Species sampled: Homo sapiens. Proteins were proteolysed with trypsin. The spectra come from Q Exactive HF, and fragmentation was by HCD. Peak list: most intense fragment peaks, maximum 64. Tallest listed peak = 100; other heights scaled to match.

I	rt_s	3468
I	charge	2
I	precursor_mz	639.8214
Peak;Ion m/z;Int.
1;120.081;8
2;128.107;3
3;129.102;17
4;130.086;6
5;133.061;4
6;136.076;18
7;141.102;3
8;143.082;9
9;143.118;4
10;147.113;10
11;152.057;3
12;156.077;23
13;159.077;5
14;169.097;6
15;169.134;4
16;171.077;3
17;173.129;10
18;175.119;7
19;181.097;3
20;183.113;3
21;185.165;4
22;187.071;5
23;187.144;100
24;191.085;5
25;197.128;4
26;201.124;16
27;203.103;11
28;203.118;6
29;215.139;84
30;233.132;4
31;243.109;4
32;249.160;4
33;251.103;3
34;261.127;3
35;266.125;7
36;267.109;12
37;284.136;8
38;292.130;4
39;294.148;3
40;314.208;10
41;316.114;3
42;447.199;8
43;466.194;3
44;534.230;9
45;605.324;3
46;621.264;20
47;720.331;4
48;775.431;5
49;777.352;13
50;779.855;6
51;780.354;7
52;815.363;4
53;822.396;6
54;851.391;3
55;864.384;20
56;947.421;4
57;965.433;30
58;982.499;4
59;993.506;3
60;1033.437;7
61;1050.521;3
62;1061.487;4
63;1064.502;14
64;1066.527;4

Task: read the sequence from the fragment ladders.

Precursor neutral mass is 1277.628 Da (m/z 639.8214, charge state 2+).

In the y series, reading runs from the C-terminus and begins at water plus a proton (19.018):
y1 156.077: +137.059 = H
y2 284.136: +128.059 = Q
y3 447.199: +163.063 = Y
y4 534.230: +87.031 = S
y5 621.264: +87.034 = S
y6 720.331: +99.067 = V
y7 777.352: +57.021 = G
y8 864.384: +87.032 = S
y9 965.433: +101.049 = T
y10 1064.502: +99.069 = V
Interval from the last y ion to the full peptide (MH+): 214.13 = maybe L/I + T; order not shown

In the b series, reading runs from the N-terminus and begins at a proton (1.007):
b2 215.139: +214.132 = maybe L/I + T; order not shown
b3 314.208: +99.069 = V

Reading, N- to C-terminus: <214.132>VTSGVSSYQH (unresolved stretches are given as masses).

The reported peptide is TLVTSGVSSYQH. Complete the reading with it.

TL accounts for the 214.132 gap (calc. 214.132).
The whole peptide comes to 1277.625 Da, against 1277.628 measured.

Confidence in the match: confident, 99%
Labelled peaks:
136.076	immonium Y
156.077	y1
173.129	VT-CO internal
183.113	VT-H2O internal
187.144	a2
197.128	b2-H2O
201.124	VT internal
215.139	b2
251.103	SY internal
266.125	y2-H2O
267.109	y2-NH3
284.136	y2
292.130	YQ internal
314.208	b3
447.199	y3
466.194	SSYQ internal
534.230	y4
621.264	y5
720.331	y6
777.352	y7
864.384	y8
947.421	y9-H2O
965.433	y9
1064.502	y10